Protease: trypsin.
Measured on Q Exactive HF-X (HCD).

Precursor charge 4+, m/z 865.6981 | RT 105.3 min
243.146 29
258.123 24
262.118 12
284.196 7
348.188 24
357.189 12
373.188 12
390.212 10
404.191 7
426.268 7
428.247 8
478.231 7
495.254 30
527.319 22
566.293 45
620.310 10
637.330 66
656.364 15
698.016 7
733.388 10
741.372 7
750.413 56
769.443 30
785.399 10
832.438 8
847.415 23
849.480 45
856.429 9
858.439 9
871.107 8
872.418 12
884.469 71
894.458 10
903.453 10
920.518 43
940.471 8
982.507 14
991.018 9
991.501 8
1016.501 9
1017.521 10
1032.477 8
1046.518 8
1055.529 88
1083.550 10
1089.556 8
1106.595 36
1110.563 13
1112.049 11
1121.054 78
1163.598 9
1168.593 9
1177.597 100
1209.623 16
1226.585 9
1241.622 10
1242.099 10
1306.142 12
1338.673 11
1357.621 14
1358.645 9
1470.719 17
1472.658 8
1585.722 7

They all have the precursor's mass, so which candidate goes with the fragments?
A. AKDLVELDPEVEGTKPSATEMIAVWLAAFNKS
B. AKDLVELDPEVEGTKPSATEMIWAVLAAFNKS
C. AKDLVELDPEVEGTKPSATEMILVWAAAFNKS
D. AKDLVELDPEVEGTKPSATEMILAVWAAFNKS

AKDLVELDPEVEGTKPSATEMIWAVLAAFNKS, listed as B. Looking at matched b and y ions, we get 21 for A, 26 for B, 21 for C and 20 for D.

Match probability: 99%
Peak identities:
243.146  internal-NK
258.123  internal-WA
262.118  internal-FN
284.196  internal-AVL
348.188  y3
357.189  internal-WAV
390.212  internal-FNK
404.191  internal-AAFN
428.247  b4
478.231  y4-NH3
495.254  y4
527.319  b5
566.293  y5
620.310  y6-NH3
637.330  y6
656.364  b6
733.388  y7-NH3
750.413  y7
769.443  b7
785.399  b22^3
847.415  b23^3
849.480  y8
871.107  b24^3
884.469  b8
920.518  y9
940.471  b18^2
982.507  y18^2
991.018  b19^2
1046.518  b20-H2O^2
1055.529  b20^2
1089.556  y10-NH3
1106.595  y10
1110.563  b10
1112.049  b21-H2O^2
1121.054  b21^2
1168.593  b22-H2O^2
1177.597  b22^2
1209.623  b11
1306.142  b24^2
1338.673  b12